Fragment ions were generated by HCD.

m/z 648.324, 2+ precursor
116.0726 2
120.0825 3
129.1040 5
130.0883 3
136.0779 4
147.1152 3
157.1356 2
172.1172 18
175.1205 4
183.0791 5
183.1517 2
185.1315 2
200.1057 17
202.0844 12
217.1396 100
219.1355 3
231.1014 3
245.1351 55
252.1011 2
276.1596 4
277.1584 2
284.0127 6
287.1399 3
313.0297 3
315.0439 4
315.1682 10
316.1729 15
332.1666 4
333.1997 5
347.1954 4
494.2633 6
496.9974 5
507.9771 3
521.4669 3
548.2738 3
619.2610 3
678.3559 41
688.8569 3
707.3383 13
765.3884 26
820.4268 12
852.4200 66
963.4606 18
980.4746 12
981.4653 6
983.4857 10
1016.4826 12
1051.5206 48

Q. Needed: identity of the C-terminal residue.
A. K = lysine.

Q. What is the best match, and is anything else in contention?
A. MLAQSSPSFAEK [99%]

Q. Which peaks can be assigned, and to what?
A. Imm-F at 120.08, y(1)-H2O at 129.10, y(1)-NH3 at 130.09, y(1) at 147.12, internal-LA-CO at 157.14, internal-LA at 185.13, internal-AQ at 200.11, a(2) at 217.14, b(2) at 245.14, y(2) at 276.16, internal-AQS at 287.14, b(3) at 316.17, internal-PSF at 332.17, y(3) at 347.20, y(4) at 494.26, y(6) at 678.36, y(7) at 765.39, y(8) at 852.42, y(9)-NH3 at 963.46, y(9) at 980.47, y(10) at 1051.52

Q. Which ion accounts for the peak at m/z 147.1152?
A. m/z 147.1152 represents y(1), namely the last residue (K), charge 1+.